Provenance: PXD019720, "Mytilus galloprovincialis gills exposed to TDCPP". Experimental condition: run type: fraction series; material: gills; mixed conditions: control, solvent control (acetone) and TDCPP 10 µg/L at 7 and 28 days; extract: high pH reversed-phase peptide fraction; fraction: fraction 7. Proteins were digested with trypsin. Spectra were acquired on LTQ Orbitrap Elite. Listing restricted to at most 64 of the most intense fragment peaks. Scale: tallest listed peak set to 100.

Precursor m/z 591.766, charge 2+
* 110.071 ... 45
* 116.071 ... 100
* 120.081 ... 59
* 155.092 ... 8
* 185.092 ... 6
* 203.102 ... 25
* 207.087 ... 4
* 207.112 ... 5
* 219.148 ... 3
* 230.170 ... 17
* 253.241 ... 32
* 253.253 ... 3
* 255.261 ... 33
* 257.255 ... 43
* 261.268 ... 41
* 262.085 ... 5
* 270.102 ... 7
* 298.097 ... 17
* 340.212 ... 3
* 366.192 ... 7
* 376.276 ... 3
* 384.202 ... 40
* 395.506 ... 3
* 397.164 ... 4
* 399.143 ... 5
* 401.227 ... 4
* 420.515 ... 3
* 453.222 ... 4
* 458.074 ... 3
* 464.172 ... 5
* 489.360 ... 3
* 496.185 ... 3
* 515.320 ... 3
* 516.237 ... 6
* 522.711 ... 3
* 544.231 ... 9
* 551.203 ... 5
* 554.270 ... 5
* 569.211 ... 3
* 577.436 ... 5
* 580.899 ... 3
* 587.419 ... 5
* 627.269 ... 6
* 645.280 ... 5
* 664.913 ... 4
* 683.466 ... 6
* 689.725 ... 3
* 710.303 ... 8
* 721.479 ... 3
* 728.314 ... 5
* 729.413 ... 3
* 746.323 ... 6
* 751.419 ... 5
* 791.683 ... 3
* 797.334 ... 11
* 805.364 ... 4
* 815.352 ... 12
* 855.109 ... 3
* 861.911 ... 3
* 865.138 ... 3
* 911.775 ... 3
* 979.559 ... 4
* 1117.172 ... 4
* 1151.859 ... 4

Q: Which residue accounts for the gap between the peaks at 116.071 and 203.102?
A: The two peaks differ by 87.031; this matches serine (S), residue mass 87.032.

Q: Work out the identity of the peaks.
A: 116.071 y1+ +P, 203.102 y2+ +S, 384.202 b3+ +FVH, 544.231 b4+ +C(+57.02), 645.280 b5+ +T, 746.323 b6+ +T, 185.092 y2-H2O+, 366.192 b3-H2O+, 627.269 b5-H2O+, 728.314 b6-H2O+, 815.352 b7-H2O+, 219.148 a2+, 516.237 a4+, 262.085 C(+57.02)T internal, 270.102 HC(+57.02)-CO internal, 298.097 HC(+57.02) internal, 397.164 VHC(+57.02) internal, 399.143 HC(+57.02)T internal, 110.071 imm(H), 120.081 imm(F)

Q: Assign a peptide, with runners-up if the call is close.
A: FVHC(+57.02)TTSFSP (very strong, 99%)

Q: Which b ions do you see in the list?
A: b3, b4, b5 and b6.

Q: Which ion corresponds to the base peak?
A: The identity of the m/z 116.071 peak is y1+: the last residue (P), charge 1+.

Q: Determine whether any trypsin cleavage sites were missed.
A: No, none.